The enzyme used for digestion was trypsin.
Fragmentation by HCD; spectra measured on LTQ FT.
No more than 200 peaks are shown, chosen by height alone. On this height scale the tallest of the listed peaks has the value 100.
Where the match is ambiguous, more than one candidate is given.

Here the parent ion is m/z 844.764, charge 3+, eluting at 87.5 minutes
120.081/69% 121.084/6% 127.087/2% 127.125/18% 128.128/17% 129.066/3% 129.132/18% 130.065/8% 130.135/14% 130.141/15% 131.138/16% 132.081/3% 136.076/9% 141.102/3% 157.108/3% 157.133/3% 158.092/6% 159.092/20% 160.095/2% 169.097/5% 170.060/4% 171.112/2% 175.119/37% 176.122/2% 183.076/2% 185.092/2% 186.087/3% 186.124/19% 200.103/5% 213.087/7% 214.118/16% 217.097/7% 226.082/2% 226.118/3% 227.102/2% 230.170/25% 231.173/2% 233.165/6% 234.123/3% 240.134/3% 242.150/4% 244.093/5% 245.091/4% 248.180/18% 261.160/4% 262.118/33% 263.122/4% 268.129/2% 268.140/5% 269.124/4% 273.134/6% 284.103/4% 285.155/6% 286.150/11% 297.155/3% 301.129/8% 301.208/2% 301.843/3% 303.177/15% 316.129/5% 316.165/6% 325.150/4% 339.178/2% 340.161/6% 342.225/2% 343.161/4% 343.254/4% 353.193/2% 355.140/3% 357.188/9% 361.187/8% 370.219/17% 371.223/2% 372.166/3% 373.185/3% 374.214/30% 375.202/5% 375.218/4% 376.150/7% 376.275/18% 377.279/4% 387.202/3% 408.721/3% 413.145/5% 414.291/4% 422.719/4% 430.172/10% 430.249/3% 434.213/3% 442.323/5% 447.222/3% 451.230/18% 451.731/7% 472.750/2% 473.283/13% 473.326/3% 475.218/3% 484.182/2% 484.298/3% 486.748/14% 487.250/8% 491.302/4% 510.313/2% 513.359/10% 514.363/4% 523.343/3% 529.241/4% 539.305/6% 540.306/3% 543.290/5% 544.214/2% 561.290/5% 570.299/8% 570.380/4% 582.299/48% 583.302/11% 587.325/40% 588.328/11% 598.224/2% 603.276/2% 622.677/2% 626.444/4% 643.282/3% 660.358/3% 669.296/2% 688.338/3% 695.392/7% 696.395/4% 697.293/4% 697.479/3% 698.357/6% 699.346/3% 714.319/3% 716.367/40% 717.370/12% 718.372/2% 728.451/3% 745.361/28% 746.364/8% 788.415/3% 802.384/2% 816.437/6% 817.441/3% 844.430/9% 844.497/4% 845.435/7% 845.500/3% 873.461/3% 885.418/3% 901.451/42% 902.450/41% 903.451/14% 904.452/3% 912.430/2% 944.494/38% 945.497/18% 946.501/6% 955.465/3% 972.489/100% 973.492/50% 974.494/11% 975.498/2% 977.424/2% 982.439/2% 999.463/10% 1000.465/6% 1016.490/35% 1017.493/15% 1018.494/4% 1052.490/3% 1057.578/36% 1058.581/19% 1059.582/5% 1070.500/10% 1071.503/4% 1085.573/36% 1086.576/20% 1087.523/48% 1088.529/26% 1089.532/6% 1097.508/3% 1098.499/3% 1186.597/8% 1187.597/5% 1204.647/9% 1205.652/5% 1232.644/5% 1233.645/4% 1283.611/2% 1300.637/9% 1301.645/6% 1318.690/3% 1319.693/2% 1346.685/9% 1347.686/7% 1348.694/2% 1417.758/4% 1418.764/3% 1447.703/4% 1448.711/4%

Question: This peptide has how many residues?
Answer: Peptide length = 22 residues.

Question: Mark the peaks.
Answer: 175.12 (y1 +R); 303.18 (y2 +Q); 374.21 (y3 +A); 473.28 (y4 +V); 587.33 (y5 +N); 716.37 (y6 +E); 1016.49 (y8 +NW); 1087.52 (y9 +A); 1186.60 (y10 +V); 1300.64 (y11 +N); 1447.70 (y12 +F); 214.12 (b2 +NV); 370.22 (b3 +R); 582.30 (b5 +PD); 745.36 (b6 +Y); 373.19 (b6(2+)); 422.72 (b7(2+) +V); 901.45 (b8 +G); 451.23 (b8(2+)); 972.49 (b9 +A); 486.75 (b9(2+)); 1085.57 (b10 +I); 543.29 (b10(2+)); 1232.64 (b11 +F); 1346.69 (b12 +N); 157.11 (y1-H2O); 158.09 (y1-NH3); 286.15 (y2-NH3); 357.19 (y3-NH3); 570.30 (y5-NH3); 698.36 (y6-H2O); 699.35 (y6-NH3); 885.42 (y7-NH3); 999.46 (y8-NH3); 1070.50 (y9-NH3); 1283.61 (y11-NH3); 353.19 (b3-NH3); 955.47 (b9-NH3); 186.12 (a2); 342.23 (a3); 717.37 (a6); 873.46 (a8); 944.49 (a9); 1057.58 (a10); 1204.65 (a11); 1318.69 (a12); 129.07 (internal GA); 171.11 (internal VA); 185.09 (internal PD-CO); 186.09 (internal AN); 200.10 (internal AQ); 213.09 (internal PD); 226.08 (internal EN-H2O); 233.17 (internal IF-CO); 234.12 (internal FN-CO); 242.15 (internal GAI); 244.09 (internal EN); 261.16 (internal IF); 262.12 (internal FN); 273.13 (internal NW-CO); 285.16 (internal NVA); 301.13 (internal NW); 316.13 (internal WE); 325.15 (internal ENV-H2O); 343.16 (internal ENV); 361.19 (internal FNV); 372.17 (internal ANW); 375.20 (internal IFN); 376.15 (internal PDY); 430.17 (internal NWE); 475.22 (internal PDYV); 529.24 (internal WENV); 544.21 (internal NWEN); 603.28 (internal PDYVGA); 120.08 (imm. F); 136.08 (imm. Y); 159.09 (imm. W); 127.13 (tag reporter); 128.13 (tag reporter); 129.13 (tag reporter); 130.14 (tag reporter); 130.14 (tag reporter); 131.14 (tag reporter); 121.08 (imm. F iso1); 160.10 (imm. W iso1); 176.12 (y1 iso1); 263.12 (internal FN iso1); 371.22 (b3 iso1); 375.22 (y3 iso1); 451.73 (b8(2+) iso1); 487.25 (b9(2+) iso1); 583.30 (b5 iso1); 588.33 (y5 iso1); 718.37 (a6 iso1); 746.36 (b6 iso1); 902.45 (b8 iso1); 903.45 (b8 iso2); 904.45 (b8 iso3); 945.50 (a9 iso1); 946.50 (a9 iso2); 973.49 (b9 iso1); 974.49 (b9 iso2); 975.50 (b9 iso3); 1000.47 (y8-NH3 iso1); 1017.49 (y8 iso1); 1018.49 (y8 iso2); 1058.58 (a10 iso1); 1059.58 (a10 iso2); 1071.50 (y9-NH3 iso1); 1086.58 (b10 iso1); 1088.53 (y9 iso1); 1089.53 (y9 iso2); 1187.60 (y10 iso1); 1205.65 (a11 iso1); 1233.65 (b11 iso1); 1301.65 (y11 iso1); 1319.69 (a12 iso1); 1347.69 (b12 iso1); 1348.69 (b12 iso2); 1448.71 (y12 iso1)

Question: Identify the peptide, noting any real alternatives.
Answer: NVRPDYVGAIFNVANWENVAQR, probability 99%

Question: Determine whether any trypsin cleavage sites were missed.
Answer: Missed cleavages: none.

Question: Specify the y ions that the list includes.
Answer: y1, y2, y3, y4, y5, y6, y8, y9, y10, y11 and y12.

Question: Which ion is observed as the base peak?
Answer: At m/z 972.489 the ion is b9, which denotes the first 9 residues (NVRPDYVGA), charge 1+.